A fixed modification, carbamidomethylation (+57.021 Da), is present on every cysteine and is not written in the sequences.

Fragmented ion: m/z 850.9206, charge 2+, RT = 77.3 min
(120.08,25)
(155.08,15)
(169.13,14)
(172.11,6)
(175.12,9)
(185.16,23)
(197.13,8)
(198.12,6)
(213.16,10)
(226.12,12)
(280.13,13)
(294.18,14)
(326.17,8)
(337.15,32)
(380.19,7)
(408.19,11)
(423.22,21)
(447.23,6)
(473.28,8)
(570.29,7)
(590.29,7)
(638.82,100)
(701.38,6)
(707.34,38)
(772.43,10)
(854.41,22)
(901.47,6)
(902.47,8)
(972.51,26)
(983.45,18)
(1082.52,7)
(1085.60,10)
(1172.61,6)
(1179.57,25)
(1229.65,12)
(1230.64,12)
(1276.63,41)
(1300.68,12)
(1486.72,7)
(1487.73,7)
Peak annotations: {"y(1)": 175.12, "y(4)": 447.23, "y(6)": 707.34, "y(7)": 854.41, "y(8)": 983.45, "y(9)": 1082.52, "y(10)": 1179.57, "y(10)^2": 590.29, "y(11)": 1276.63, "y(11)^2": 638.82, "b(3)-NH3": 280.13, "b(4)-NH3": 337.15, "b(5)-NH3": 408.19, "a(2)": 172.11, "internal PG": 155.08, "internal PV-CO": 169.13, "internal PV": 197.13, "internal APG": 226.12, "internal PPV": 294.18, "internal PVE": 326.17, "internal PPVE": 423.22, "internal PPVEF": 570.29, "immonium F": 120.08}
Sequences that fit:
1) QAPGAPPVEFPYTGNR (confidence 0.99)
Monoisotopic mass: 1699.8318 Da; Bonds covered: 8 of 15; Protein match: Uncharacterized protein (NITMOv2_0732, A0A0K2G884); Location: 25-40; Organism: Nitrospira moscoviensis; Measured neutral mass: 1699.827 Da; Cleavage: one end was not made by the enzyme; Order taken from the database: Q1-A5, P11-Y12, T13-N15

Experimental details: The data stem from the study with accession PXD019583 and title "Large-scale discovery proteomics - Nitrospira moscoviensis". Sample organism: Nitrospira moscoviensis. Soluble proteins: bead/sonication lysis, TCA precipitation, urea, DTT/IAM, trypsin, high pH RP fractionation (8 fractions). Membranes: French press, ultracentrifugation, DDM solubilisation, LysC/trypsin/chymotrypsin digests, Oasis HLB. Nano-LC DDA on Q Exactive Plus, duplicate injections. Sample conditions: run type: fraction series; strain: M-1; genome: NZ_CP011801.1; material: cells; medium: NOB mineral salts medium with nitrite; setting: membrane bioreactor, steady state; extract: soluble protein fraction, high pH reversed-phase fractionated; fraction: high pH fraction 4. Digestion was done with trypsin.